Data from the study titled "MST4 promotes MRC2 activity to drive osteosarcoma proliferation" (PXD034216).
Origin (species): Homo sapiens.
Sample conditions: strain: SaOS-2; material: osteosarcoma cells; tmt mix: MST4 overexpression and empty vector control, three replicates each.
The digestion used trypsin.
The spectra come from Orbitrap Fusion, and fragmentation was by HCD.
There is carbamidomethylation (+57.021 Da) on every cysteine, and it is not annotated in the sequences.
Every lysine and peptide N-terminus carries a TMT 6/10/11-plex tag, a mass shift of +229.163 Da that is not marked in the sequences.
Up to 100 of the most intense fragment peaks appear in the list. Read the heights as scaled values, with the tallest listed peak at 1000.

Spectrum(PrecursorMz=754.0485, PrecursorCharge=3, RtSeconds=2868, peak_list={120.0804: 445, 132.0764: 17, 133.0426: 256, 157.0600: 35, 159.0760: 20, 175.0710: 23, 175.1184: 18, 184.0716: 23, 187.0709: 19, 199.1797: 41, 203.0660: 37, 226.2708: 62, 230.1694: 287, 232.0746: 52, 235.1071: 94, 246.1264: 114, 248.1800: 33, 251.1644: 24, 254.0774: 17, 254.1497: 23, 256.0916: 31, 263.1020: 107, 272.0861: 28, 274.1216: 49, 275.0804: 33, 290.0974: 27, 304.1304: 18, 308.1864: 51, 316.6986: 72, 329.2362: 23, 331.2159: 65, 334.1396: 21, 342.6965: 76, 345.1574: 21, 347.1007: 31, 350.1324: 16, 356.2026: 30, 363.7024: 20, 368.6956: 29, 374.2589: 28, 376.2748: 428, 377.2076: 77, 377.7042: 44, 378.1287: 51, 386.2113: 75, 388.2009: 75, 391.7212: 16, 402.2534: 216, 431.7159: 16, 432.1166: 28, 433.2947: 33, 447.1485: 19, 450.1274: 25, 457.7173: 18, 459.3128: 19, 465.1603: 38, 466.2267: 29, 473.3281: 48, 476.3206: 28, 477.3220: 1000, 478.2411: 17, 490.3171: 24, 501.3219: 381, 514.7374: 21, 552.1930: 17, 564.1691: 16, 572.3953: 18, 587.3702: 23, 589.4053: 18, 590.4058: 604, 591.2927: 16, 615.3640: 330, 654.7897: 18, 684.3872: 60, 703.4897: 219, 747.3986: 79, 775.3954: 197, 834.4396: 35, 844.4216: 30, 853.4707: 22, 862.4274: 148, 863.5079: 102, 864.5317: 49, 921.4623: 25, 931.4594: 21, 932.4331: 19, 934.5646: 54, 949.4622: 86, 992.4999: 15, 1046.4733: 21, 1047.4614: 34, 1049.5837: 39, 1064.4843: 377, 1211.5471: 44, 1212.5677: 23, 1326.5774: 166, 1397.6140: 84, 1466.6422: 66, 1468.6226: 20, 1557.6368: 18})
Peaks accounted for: y1 376.2748; y2 477.3220; y3 590.4058; y4 703.4897; y6 934.5646; y7 1049.5837; b1 331.2159; b2 402.2534; b3 501.3219; b4 615.3640; b5 775.3954; b6 862.4274; b7 949.4622; b8 1064.4843; b9 1211.5471; b10 1326.5774; b11 1397.6140; b12 1557.6368; y2-H2O 459.3128; y3-H2O 572.3953; b6-H2O 844.4216; b7-NH3 932.4331; b8-H2O 1046.4733; b8-NH3 1047.4614; a2 374.2589; a3 473.3281; a4 587.3702; a5 747.3986; a7 921.4623; internal-SS-H2O 157.0600; internal-DA-CO 159.0760; internal-SS 175.0710; internal-DA 187.0709; internal-SD 203.0660; internal-AC 232.0746; internal-DF-CO 235.1071; internal-CL-CO 246.1264; internal-DF 263.1020; internal-SSD-H2O 272.0861; internal-CL 274.1216; internal-NC 275.0804; internal-SSD 290.0974; internal-FDA 334.1396; internal-ACL 345.1574; internal-DAC 347.1007; internal-SDF 350.1324; internal-DFD 378.1287; internal-CSSD 450.1274; internal-SDFD 465.1603; immonium F 120.0804; immonium C(cam) 133.0426; whole tag 230.1694
Proposed sequence: TAVNCSSDFDACLITK
Posterior probability: 99%
Mods: only the fixed ones
Formula: C90[13C]8H160N22[15N]2O32S2
Calculated monoisotopic mass: 2259.1281 Da
Intensity explained: 80%
Backbone bonds with an ion: 15 of 15
Protein match: CD59 glycoprotein (CD59, P13987)
Taxon: Homo sapiens
Residues whose order the peaks leave open: none